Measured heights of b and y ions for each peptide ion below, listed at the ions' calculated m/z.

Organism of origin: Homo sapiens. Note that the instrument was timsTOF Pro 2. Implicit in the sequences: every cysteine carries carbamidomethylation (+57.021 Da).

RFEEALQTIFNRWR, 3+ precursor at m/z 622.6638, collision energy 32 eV
281.635 : 10 (b4(2+))
361.198 : 25 (y2)
433.219 : 62 (b3)
446.251 : 37 (y6(2+))
488.248 : 18 (b8(2+))
496.775 : 46 (y7(2+))
562.262 : 33 (b4)
617.346 : 24 (y9(2+))
631.342 : 9 (y4)
633.299 : 54 (b5)
652.865 : 21 (y10(2+))
717.386 : 100 (y11(2+))
746.383 : 26 (b6)
753.397 : 46 (b12(2+))
778.411 : 11 (y5)
781.907 : 42 (y12(2+))
846.436 : 10 (b13(2+))
855.442 : 11 (y13(2+))
874.442 : 48 (b7)

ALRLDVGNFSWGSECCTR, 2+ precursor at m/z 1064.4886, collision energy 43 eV
454.314 : 29 (b4)
569.341 : 100 (b5)
668.409 : 96 (b6)
725.271 : 61 (y5)
1259.653 : 71 (b11)

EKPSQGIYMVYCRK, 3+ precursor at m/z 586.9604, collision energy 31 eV
232.126 : 41 (y3(2+))
303.214 : 7 (y2)
355.198 : 7 (b3)
442.230 : 14 (b4)
463.245 : 7 (y3)
510.244 : 29 (y7(2+))
567.287 : 8 (b10(2+))
570.288 : 8 (b5)
626.308 : 100 (y4)
627.310 : 21 (b6)
659.326 : 14 (y10(2+))
702.842 : 47 (y11(2+))
725.376 : 35 (y5)
728.834 : 37 (b12(2+))
751.368 : 9 (y12(2+))
856.417 : 40 (y6)
1019.480 : 25 (y7)
1034.498 : 16 (b9)
1132.564 : 14 (y8)
1133.566 : 7 (b10)
1189.586 : 34 (y9)
1317.644 : 15 (y10)
1404.676 : 8 (y11)

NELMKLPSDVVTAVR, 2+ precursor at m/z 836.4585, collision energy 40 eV
244.093 : 89 (b2)
357.177 : 45 (b3)
545.341 : 15 (y5)
644.409 : 83 (y6)
729.396 : 97 (b6)
759.436 : 59 (y7)
943.521 : 100 (y9)
1028.508 : 52 (b9)
1056.605 : 49 (y10)
1184.700 : 45 (y11)
1226.645 : 17 (b11)
1315.740 : 28 (y12)
1428.824 : 96 (y13)

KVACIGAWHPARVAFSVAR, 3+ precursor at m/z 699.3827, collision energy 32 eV
453.269 : 12 (y8(2+))
537.314 : 36 (y10(2+))
572.323 : 15 (b5)
605.844 : 20 (y11(2+))
698.883 : 31 (y12(2+))
700.381 : 100 (b7)
762.913 : 10 (y14(2+))
819.455 : 10 (y15(2+))
876.462 : 5 (b16(2+))
899.470 : 25 (y16(2+))
934.989 : 24 (y17(2+))
984.523 : 24 (y18(2+))
1210.680 : 12 (y11)

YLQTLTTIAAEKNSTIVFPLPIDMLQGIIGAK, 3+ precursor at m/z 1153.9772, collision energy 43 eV
506.261 : 78 (b4)
619.345 : 39 (b5)
628.358 : 34 (y12(2+))
733.426 : 73 (y14(2+))
806.960 : 93 (y15(2+))
818.433 : 53 (b15(2+))
821.440 : 34 (b7)
874.975 : 100 (b16(2+))
924.509 : 74 (b17(2+))
934.524 : 68 (b8)
998.044 : 31 (b18(2+))
1005.562 : 14 (b9)
1046.570 : 70 (b19(2+))
1158.655 : 14 (y11)
1255.708 : 47 (y12)
1263.704 : 47 (y24(2+))
1333.736 : 30 (b12)
1368.792 : 15 (y13)
1370.770 : 82 (y26(2+))
1447.779 : 14 (b13)
1465.845 : 15 (y14)

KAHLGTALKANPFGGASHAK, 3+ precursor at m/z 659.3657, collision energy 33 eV
218.150 : 97 (y2)
337.198 : 54 (b3)
340.198 : 51 (b7(2+))
396.740 : 79 (b8(2+))
436.225 : 100 (y9(2+))
450.282 : 11 (b4)
460.787 : 47 (b9(2+))
493.246 : 53 (y10(2+))
496.306 : 41 (b10(2+))
513.278 : 59 (y5)
528.765 : 28 (y11(2+))
553.327 : 59 (b11(2+))
570.299 : 12 (y6)
592.812 : 10 (y12(2+))
601.854 : 24 (b12(2+))
608.352 : 41 (b6)
627.321 : 64 (y7)
675.388 : 36 (b13(2+))
679.389 : 29 (b7)
684.873 : 10 (y14(2+))
735.397 : 23 (y15(2+))
763.907 : 35 (y16(2+))
767.928 : 47 (b16(2+))
774.389 : 10 (y8)
792.473 : 26 (b8)
811.444 : 63 (b17(2+))
820.449 : 22 (y17(2+))
871.442 : 22 (y9)
879.974 : 30 (b18(2+))
888.979 : 55 (y18(2+))
915.492 : 26 (b19(2+))
985.485 : 25 (y10)
991.605 : 10 (b10)
1056.522 : 27 (y11)
1105.648 : 24 (b11)
1184.617 : 12 (y12)